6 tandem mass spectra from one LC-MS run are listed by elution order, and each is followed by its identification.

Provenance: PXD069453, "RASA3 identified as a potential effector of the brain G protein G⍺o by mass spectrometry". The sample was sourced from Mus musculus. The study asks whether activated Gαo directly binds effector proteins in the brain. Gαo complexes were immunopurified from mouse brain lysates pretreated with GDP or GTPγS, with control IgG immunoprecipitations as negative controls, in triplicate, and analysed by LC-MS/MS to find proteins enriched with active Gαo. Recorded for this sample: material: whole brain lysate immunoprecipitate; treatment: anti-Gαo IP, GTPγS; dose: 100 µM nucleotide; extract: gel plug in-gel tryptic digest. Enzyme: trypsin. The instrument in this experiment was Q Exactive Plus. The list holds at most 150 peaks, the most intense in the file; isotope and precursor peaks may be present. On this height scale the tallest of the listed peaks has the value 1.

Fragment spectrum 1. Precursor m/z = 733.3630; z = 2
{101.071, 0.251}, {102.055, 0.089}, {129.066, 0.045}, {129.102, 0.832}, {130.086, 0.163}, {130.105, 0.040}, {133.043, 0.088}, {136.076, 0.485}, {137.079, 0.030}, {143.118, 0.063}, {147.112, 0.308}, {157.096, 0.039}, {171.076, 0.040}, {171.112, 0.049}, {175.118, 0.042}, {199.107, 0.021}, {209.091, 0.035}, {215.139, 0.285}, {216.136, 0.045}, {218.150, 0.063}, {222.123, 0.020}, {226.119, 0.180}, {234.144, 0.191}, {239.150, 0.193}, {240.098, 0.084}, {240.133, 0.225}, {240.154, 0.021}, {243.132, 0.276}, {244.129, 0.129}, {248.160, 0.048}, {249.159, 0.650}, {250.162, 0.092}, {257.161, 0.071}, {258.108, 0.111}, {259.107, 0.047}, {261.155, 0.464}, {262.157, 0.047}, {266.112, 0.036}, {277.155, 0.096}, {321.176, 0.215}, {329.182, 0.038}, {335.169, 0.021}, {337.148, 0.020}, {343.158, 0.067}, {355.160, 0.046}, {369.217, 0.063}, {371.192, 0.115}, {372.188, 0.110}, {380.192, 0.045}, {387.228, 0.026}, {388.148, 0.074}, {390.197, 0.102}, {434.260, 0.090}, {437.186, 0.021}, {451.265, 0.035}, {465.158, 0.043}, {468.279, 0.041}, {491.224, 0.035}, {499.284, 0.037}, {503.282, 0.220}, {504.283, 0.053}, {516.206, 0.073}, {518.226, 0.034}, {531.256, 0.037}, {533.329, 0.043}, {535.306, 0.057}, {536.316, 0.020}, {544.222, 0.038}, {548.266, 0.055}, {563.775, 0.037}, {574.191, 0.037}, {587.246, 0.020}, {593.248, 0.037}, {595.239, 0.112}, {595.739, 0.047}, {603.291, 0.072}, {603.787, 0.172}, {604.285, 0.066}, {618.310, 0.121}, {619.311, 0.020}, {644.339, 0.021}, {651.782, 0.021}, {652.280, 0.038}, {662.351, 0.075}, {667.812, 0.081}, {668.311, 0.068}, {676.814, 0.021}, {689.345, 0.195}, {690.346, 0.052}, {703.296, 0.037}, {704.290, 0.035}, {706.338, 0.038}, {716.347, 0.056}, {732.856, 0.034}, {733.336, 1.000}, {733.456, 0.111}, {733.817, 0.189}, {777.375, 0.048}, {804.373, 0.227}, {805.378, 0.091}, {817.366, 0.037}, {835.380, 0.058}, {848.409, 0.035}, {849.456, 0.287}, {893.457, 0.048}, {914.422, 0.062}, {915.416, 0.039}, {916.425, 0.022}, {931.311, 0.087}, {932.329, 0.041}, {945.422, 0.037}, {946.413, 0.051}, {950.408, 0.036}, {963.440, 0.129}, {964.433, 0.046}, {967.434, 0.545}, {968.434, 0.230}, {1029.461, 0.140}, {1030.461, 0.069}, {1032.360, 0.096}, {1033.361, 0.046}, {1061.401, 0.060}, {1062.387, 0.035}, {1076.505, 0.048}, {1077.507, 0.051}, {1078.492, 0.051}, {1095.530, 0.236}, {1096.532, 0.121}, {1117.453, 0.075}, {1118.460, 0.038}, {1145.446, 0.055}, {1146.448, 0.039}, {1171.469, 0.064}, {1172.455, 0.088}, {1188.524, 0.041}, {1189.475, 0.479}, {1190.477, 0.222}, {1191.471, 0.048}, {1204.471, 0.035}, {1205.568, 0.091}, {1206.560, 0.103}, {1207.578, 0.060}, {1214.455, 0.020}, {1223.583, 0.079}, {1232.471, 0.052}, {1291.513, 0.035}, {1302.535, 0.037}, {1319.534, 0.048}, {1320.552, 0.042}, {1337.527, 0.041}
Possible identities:
1. IEQKYDADLENK	0.99
Elemental formula: C63H100N16O24 | Precursor error: +1.2 ppm
Interpreted peaks: [(101.071, "imm Q"), (102.055, "imm E"), (129.102, "y(1)-H2O"), (130.086, "y(1)-NH3"), (130.105, "y(1)-H2O+i"), (136.076, "imm Y"), (137.079, "imm Y+i"), (147.112, "y(1)"), (215.139, "a(2)"), (240.098, "int EQ-H2O"), (243.132, "b(2)"), (244.129, "y(2)-NH3"), (257.161, "int QK"), (258.108, "int EQ"), (261.155, "y(2)"), (262.157, "y(2)+i"), (371.192, "b(3)"), (372.188, "y(3)-H2O"), (390.197, "y(3)"), (465.158, "int YDAD"), (499.284, "b(4)"), (503.282, "y(4)"), (504.283, "y(4)+i"), (548.266, "y(9)^2"), (603.291, "b(10)^2"), (603.787, "y(10)-NH3^2"), (604.285, "y(10)-NH3^2+i"), (618.310, "y(5)"), (619.311, "y(5)+i"), (644.339, "b(5)-H2O"), (662.351, "b(5)"), (667.812, "y(11)-H2O^2"), (668.311, "y(11)-H2O^2+i"), (676.814, "y(11)^2"), (689.345, "y(6)"), (690.346, "y(6)+i"), (777.375, "b(6)"), (804.373, "y(7)"), (805.378, "y(7)+i"), (848.409, "b(7)"), (945.422, "b(8)-H2O"), (946.413, "b(8)-NH3"), (950.408, "y(8)-NH3"), (963.440, "b(8)"), (967.434, "y(8)"), (968.434, "y(8)+i"), (1078.492, "y(9)-NH3"), (1095.530, "y(9)"), (1096.532, "y(9)+i"), (1205.568, "b(10)"), (1206.560, "y(10)-NH3"), (1223.583, "y(10)")]

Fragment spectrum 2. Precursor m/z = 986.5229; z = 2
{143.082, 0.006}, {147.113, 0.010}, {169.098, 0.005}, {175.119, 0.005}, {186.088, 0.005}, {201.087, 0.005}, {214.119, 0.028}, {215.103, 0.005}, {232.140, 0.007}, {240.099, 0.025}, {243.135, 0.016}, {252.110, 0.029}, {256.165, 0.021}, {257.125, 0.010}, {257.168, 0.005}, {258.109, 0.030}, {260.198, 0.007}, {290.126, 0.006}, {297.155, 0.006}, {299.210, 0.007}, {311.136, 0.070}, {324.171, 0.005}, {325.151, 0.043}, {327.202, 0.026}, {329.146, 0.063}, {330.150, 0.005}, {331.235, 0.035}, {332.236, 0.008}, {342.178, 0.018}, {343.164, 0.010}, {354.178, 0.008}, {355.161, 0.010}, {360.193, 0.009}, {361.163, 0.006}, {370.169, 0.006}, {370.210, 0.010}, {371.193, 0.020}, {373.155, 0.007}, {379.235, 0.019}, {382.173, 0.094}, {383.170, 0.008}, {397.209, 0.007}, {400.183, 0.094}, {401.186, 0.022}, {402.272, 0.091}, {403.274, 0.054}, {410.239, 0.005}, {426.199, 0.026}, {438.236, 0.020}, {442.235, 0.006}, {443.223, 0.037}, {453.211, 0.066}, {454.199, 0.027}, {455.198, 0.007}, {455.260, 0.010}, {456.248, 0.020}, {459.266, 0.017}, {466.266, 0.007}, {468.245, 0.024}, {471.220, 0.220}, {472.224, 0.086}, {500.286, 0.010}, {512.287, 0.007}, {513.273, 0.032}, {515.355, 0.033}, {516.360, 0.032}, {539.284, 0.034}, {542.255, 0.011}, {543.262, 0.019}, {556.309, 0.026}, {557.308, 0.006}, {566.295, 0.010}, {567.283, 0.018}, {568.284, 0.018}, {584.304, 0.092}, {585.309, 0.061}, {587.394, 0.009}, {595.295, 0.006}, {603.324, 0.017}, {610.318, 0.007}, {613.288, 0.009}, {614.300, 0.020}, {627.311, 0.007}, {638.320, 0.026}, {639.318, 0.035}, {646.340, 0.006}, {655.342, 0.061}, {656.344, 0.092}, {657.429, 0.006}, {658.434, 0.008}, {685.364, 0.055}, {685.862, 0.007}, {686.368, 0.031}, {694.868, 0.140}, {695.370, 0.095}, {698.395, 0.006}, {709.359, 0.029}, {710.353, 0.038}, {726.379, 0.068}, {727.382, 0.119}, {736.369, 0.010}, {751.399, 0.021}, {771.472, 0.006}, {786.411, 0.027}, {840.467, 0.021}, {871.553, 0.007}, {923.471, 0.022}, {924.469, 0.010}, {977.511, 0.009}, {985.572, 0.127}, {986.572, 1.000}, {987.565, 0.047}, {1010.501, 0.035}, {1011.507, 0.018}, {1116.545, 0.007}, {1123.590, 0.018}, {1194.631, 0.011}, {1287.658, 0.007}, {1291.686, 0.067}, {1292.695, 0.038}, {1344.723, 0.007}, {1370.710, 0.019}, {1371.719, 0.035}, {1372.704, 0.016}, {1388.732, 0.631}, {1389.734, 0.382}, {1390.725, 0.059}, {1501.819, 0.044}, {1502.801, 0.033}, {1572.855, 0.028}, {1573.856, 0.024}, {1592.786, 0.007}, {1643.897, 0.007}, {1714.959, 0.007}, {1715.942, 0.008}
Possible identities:
1. EQAAALPPALSHTPEVQGR	0.90
Elemental formula: C85H138N26O28 | Precursor error: +7.0 ppm
Interpreted peaks: [(143.082, "int AA"), (169.098, "int PA"), (175.119, "y(1)"), (186.088, "int QG"), (214.119, "int AAA"), (232.140, "y(2)"), (240.099, "b(2)-H2O"), (256.165, "int AAL"), (257.168, "int AAL+i"), (258.109, "b(2)"), (311.136, "b(3)-H2O"), (327.202, "int AAAL"), (329.146, "b(3)"), (330.150, "b(3)+i"), (342.178, "int QAAA"), (379.235, "int ALPP"), (382.173, "b(4)-H2O"), (400.183, "b(4)"), (401.186, "b(4)+i"), (443.223, "a(5)"), (453.211, "b(5)-H2O"), (454.199, "b(5)-NH3"), (455.198, "b(5)-NH3+i"), (459.266, "y(4)"), (466.266, "int PPALS"), (471.220, "b(5)"), (472.224, "b(5)+i"), (556.309, "a(6)"), (557.308, "a(6)+i"), (566.295, "b(6)-H2O"), (567.283, "b(6)-NH3"), (584.304, "b(6)"), (585.309, "b(6)+i"), (603.324, "int PPALSH"), (646.340, "y(12)^2"), (685.364, "y(6)"), (686.368, "y(6)+i"), (694.868, "y(13)^2"), (695.370, "y(13)^2+i"), (786.411, "y(7)"), (923.471, "y(8)"), (924.469, "y(8)+i"), (977.511, "prec-H2O^2"), (1010.501, "y(9)"), (1011.507, "y(9)+i"), (1123.590, "y(10)"), (1194.631, "y(11)"), (1287.658, "b(13)"), (1291.686, "y(12)"), (1292.695, "y(12)+i"), (1370.710, "y(13)-H2O"), (1388.732, "y(13)"), (1389.734, "y(13)+i"), (1501.819, "y(14)"), (1572.855, "y(15)"), (1573.856, "y(15)+i"), (1643.897, "y(16)")]

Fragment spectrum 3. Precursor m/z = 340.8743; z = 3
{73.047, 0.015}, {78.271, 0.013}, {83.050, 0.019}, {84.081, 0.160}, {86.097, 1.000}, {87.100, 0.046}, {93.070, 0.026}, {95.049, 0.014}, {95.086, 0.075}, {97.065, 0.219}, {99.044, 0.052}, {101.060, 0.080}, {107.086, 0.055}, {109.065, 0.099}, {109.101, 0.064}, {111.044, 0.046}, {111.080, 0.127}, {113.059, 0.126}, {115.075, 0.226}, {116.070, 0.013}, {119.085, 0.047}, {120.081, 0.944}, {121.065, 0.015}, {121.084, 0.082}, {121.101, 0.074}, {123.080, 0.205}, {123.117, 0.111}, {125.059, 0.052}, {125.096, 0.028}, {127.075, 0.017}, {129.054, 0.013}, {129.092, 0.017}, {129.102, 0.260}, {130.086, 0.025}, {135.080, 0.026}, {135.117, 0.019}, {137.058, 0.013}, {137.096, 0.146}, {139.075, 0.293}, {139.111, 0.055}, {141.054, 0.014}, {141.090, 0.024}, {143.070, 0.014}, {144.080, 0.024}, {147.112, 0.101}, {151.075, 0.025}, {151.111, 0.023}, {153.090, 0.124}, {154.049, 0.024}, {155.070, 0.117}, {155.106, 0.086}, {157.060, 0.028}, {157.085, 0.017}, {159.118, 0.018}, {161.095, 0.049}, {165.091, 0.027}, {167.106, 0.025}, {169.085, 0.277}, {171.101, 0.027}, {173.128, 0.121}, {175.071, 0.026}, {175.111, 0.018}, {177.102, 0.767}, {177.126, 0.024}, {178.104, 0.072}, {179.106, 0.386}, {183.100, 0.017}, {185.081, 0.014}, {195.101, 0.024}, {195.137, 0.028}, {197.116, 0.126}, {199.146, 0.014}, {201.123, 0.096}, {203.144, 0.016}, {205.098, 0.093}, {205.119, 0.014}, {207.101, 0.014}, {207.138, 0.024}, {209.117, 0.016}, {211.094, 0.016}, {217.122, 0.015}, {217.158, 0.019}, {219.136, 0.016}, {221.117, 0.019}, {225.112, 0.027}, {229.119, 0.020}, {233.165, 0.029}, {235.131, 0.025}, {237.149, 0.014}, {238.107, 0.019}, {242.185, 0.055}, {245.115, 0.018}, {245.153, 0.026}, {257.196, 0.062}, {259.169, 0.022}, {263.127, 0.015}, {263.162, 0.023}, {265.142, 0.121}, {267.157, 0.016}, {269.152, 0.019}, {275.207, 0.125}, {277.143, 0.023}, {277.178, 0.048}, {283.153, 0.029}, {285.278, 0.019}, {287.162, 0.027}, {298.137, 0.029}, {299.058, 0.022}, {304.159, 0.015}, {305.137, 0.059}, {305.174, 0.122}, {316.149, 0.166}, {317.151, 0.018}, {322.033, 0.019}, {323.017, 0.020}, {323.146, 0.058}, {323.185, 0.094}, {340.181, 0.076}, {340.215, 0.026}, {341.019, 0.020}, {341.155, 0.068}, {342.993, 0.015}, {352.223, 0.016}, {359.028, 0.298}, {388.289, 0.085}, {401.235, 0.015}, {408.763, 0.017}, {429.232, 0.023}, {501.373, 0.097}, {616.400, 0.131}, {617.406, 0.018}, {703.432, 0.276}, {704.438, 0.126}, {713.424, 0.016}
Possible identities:
1. GFLSDLLKK	0.99
Elemental formula: C48H81N11O13 | Precursor error: -0.5 ppm
Interpreted peaks: [(84.081, "imm K-NH3"), (86.097, "imm L/I"), (87.100, "imm L/I+i"), (120.081, "imm F"), (121.084, "imm F+i"), (129.102, "y(1)-H2O"), (130.086, "y(1)-NH3"), (147.112, "y(1)"), (177.102, "a(2)"), (178.104, "a(2)+i"), (205.098, "b(2)"), (257.196, "y(2)-H2O"), (275.207, "y(2)"), (298.137, "int LSD-H2O"), (316.149, "int LSD"), (317.151, "int LSD+i"), (352.223, "y(6)^2"), (388.289, "y(3)"), (408.763, "y(7)^2"), (429.232, "int LSDL"), (501.373, "y(4)"), (616.400, "y(5)"), (617.406, "y(5)+i"), (703.432, "y(6)"), (704.438, "y(6)+i")]

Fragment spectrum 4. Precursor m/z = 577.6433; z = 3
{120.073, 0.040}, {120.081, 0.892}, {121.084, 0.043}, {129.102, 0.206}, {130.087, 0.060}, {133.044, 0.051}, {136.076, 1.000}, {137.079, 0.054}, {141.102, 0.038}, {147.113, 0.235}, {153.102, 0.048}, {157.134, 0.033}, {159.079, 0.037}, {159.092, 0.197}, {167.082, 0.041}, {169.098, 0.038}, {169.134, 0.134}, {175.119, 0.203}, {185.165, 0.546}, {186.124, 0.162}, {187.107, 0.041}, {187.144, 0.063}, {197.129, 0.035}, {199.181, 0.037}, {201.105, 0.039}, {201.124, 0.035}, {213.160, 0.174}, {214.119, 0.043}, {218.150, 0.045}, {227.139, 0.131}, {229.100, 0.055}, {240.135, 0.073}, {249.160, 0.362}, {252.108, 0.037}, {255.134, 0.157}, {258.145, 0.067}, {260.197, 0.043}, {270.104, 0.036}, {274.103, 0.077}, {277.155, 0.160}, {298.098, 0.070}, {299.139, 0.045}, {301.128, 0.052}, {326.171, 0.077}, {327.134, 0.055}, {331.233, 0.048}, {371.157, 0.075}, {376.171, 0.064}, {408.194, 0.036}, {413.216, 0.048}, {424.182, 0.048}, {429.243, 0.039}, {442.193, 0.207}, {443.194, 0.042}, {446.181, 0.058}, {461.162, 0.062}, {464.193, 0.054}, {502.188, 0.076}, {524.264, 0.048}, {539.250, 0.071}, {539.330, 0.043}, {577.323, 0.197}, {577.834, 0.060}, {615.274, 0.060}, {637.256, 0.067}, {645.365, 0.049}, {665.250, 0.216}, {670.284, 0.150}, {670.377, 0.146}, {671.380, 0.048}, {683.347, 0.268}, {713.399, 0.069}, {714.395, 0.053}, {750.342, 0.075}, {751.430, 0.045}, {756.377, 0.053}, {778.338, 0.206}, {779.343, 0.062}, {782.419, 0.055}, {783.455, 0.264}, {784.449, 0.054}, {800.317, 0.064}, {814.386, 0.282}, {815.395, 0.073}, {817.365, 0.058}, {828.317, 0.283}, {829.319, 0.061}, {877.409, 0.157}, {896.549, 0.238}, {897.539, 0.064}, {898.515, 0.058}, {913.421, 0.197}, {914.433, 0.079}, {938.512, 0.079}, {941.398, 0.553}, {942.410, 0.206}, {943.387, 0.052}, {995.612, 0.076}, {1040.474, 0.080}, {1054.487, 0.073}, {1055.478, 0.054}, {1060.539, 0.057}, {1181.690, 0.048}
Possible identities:
1. IYSGEGEVLLMAHALK	0.99
Elemental formula: C78H127N19O23S | Precursor error: +0.4 ppm
Interpreted peaks: [(129.102, "y(1)-H2O"), (130.087, "y(1)-NH3"), (136.076, "imm Y"), (137.079, "imm Y+i"), (147.113, "y(1)"), (249.160, "a(2)"), (260.197, "y(2)"), (274.103, "int SGE"), (277.155, "b(2)"), (331.233, "y(3)"), (539.330, "y(5)"), (670.377, "y(6)"), (671.380, "y(6)+i"), (783.455, "y(7)"), (817.365, "b(8)-H2O"), (896.549, "y(8)"), (995.612, "y(9)"), (1181.690, "y(11)")]

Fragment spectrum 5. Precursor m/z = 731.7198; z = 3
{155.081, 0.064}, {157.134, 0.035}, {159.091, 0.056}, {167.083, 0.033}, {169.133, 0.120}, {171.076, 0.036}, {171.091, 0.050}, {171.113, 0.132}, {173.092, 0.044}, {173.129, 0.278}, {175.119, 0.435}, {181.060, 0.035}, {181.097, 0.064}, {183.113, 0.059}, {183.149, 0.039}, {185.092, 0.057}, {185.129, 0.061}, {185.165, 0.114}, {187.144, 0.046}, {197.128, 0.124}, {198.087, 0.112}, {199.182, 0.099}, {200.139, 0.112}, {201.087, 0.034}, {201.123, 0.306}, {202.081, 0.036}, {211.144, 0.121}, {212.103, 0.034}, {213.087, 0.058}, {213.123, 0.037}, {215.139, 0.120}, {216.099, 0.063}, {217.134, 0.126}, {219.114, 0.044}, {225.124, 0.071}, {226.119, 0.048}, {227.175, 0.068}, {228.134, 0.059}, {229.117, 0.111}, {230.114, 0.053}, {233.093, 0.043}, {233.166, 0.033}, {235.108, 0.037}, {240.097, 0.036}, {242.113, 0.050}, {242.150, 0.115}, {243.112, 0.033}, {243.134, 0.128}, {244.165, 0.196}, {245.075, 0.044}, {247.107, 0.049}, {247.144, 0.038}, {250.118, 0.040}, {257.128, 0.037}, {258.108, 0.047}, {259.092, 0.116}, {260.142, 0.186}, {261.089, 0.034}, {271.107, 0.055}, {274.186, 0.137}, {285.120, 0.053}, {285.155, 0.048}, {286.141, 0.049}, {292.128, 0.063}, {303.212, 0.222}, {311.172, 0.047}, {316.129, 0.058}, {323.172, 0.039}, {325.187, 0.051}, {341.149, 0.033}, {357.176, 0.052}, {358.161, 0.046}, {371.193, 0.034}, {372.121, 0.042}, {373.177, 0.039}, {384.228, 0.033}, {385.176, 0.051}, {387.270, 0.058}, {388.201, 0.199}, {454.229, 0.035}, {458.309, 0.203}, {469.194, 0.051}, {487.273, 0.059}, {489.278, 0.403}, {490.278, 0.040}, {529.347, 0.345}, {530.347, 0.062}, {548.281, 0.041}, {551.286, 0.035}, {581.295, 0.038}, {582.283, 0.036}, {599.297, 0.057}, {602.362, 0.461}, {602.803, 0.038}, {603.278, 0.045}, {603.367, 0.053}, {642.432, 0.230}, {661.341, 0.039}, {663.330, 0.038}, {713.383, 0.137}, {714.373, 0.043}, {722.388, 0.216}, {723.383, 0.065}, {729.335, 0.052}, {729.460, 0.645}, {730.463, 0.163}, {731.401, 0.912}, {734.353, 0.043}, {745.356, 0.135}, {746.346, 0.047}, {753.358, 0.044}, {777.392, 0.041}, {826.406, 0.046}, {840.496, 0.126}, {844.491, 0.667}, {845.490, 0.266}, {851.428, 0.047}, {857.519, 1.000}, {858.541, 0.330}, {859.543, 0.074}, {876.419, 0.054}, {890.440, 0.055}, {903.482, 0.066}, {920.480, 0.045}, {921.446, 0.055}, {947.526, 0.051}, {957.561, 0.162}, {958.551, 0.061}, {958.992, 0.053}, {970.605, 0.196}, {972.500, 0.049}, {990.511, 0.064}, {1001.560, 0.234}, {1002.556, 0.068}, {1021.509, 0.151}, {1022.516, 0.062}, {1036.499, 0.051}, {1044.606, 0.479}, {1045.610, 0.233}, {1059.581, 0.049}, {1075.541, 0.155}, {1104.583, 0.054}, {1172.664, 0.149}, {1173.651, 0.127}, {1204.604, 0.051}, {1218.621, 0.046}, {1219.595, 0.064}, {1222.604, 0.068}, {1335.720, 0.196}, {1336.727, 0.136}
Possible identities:
1. MKQVEELYQSLLELGEKR	0.90
Elemental formula: C96H161N25O31S | Precursor error: -6.2 ppm
Interpreted peaks: [(175.119, "y(1)"), (243.112, "b(2)-NH3"), (260.142, "b(2)"), (303.212, "y(2)"), (357.176, "int QVE"), (358.161, "int VEE"), (373.177, "b(6)^2"), (388.201, "b(3)"), (487.273, "b(4)"), (489.278, "y(4)"), (490.278, "y(4)+i"), (602.362, "y(5)"), (603.367, "y(5)+i"), (713.383, "y(6)-H2O"), (714.373, "y(6)-NH3"), (745.356, "b(6)"), (844.491, "y(7)"), (845.490, "y(7)+i"), (903.482, "y(15)^2"), (957.561, "y(8)"), (958.992, "y(16)-NH3^2"), (1021.509, "b(8)"), (1022.516, "b(8)+i"), (1044.606, "y(9)"), (1045.610, "y(9)+i"), (1172.664, "y(10)"), (1335.720, "y(11)"), (1336.727, "y(11)+i")]

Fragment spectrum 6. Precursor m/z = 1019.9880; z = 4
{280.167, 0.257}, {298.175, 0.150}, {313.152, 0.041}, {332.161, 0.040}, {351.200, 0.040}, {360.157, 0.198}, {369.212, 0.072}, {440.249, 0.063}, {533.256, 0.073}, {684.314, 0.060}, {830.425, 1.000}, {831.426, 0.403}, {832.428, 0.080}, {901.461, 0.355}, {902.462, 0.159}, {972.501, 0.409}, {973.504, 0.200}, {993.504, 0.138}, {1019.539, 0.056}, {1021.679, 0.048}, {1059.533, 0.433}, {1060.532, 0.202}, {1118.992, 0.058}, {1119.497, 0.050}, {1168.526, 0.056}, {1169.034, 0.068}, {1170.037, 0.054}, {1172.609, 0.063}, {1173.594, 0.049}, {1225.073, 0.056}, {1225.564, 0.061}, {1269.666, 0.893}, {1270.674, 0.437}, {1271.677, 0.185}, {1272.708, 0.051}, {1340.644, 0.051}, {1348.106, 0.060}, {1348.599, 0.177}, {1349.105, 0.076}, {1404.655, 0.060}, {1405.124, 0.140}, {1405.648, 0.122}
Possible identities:
1. MISNPTNFNHVAHMGPGDGMQVLMDLPLSAAPTVQEEK	0.90
Elemental formula: C175H278N48O56S4 | Precursor error: -0.9 ppm
Interpreted peaks: [(280.167, "int PLS-H2O"), (298.175, "int PLS"), (313.152, "int NPT"), (332.161, "b(3)"), (360.157, "int LMD"), (369.212, "int PLSA"), (440.249, "int PLSAA"), (533.256, "y(4)"), (830.425, "y(7)"), (831.426, "y(7)+i"), (832.428, "y(7)+2i"), (901.461, "y(8)"), (902.462, "y(8)+i"), (972.501, "y(9)"), (973.504, "y(9)+i"), (1059.533, "y(10)"), (1060.532, "y(10)+i"), (1118.992, "b(21)^2"), (1119.497, "b(21)^2+i"), (1168.526, "b(22)^2"), (1169.034, "b(22)^2+i"), (1172.609, "y(11)"), (1225.073, "b(23)^2"), (1225.564, "b(23)^2+i"), (1269.666, "y(12)"), (1270.674, "y(12)+i"), (1271.677, "y(12)+2i"), (1348.106, "b(25)^2"), (1348.599, "b(25)^2+i"), (1349.105, "b(25)^2+2i"), (1404.655, "b(26)^2")]